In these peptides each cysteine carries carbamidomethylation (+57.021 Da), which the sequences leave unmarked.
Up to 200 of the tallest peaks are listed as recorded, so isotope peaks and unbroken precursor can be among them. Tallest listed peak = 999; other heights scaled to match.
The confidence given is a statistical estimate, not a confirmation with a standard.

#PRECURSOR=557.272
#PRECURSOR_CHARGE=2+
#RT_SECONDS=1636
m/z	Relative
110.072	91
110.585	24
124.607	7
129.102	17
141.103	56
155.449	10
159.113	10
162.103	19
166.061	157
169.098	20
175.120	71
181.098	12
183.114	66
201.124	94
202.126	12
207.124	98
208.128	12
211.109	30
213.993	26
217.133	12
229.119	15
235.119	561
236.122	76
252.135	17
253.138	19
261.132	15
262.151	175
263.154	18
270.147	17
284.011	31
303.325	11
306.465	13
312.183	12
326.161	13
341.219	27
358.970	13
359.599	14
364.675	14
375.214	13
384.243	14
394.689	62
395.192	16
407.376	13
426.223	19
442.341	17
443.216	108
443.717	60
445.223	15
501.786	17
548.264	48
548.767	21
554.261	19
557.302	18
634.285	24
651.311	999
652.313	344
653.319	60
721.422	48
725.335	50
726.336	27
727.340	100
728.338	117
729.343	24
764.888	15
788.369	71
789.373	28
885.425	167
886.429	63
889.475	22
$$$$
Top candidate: [Acetyl]-SVPHPYESR
ID confidence: confident
Modifications: acetylation on the N-terminus | Molecular formula: C49H72N14O16 | Protein match: Ataxin-1 (ATXN1, P54253) | Organism: Homo sapiens | Observed mass: 1112.529 Da
Peak assignments:
| m/z | ion |
|---|---|
| 175.120 | y1 |
| 262.151 | y2 |
| 554.261 | y4 |
| 651.311 | y5 |
| 326.161 | y5^2+ |
| 788.369 | y6 |
| 394.689 | y6^2+ |
| 885.425 | y7 |
| 443.216 | y7^2+ |
| 229.119 | b2 |
| 634.285 | y5-17 |
| 211.109 | b2-18 |
| 445.223 | b4-18 |
| 201.124 | a2 |
| 548.264 | prec-18^2+ |
| 207.124 | internal PH-28 |
| 235.119 | internal PH |
| 110.072 | imm. H |
| 202.126 | a2 M+1 |
| 208.128 | internal PH-28 M+1 |
| 236.122 | internal PH M+1 |
| 263.154 | y2 M+1 |
| 395.192 | y6^2+ M+1 |
| 443.717 | y7^2+ M+1 |
| 548.767 | prec-18^2+ M+1 |
| 652.313 | y5 M+1 |
| 653.319 | y5 M+2 |
| 789.373 | y6 M+1 |
| 886.429 | y7 M+1 |

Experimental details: The sample originates from Homo sapiens. For digestion, trypsin was used. Fragmentation was carried out by HCD.